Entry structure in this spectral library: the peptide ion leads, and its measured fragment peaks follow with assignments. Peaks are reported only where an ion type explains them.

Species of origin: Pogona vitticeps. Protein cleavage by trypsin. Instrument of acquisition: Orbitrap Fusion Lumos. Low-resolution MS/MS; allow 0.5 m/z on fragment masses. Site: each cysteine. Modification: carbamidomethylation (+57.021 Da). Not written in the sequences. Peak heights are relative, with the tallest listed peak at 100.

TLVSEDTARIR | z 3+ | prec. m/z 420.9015
175.2 5 y1
187.2 34 a2
215.2 10 b2
308.8 15 y5^2
366.4 7 y6^2
430.9 7 y7^2
474.4 42 y8^2
514.9 10 y9-H2O^2
523.9 100 y9^2
580.6 11 y10^2
Confidence in the match: 99%

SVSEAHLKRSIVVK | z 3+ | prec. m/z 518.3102
159.1 20 a2
187.1 6 b2
345.1 2 y3
456.4 8 y12^3
495.8 3 b9-H2O^2
540.3 5 y9^2
576.0 10 y10^2
611.1 14 b6
640.6 5 y11^2
684.2 100 y12^2
701.5 3 y6
733.6 4 y13^2
Confidence in the match: 99%